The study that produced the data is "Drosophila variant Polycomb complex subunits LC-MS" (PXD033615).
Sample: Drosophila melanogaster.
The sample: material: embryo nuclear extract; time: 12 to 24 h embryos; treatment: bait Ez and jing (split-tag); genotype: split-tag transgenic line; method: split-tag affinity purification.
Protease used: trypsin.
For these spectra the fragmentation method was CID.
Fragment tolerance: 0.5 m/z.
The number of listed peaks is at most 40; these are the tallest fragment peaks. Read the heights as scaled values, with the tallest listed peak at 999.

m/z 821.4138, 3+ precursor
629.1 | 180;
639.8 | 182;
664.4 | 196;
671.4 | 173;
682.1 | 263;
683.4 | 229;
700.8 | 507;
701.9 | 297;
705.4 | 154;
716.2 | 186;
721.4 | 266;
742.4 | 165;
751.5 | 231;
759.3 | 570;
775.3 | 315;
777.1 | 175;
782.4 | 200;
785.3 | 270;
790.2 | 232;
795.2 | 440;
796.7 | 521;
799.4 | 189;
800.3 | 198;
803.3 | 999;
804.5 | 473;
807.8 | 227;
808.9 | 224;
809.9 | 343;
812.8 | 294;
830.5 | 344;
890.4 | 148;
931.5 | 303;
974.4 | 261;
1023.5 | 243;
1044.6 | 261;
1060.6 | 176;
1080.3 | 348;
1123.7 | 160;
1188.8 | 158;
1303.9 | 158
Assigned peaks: 759.3 is y6, 931.5 is y8, 1044.6 is y9, 751.5 is y13++, 890.4 is y15++, 683.4 is b7, 1060.6 is b10, 1023.5 is b19++, 1080.3 is b20++, 1123.7 is y20-H2O++, 700.8 is b13-H2O++, 742.4 is y6-NH3 or y13-H2O++, 830.5 is y7 or b8
Best candidate: VVGDLAQFMVQN(deam)DLTADQVLER
P(correct): 0.70
Competing matches: VVGDLAQFMVQ(deam)NDLTADQVLER (confidence 0.15)
The doubt is over which residue is modified.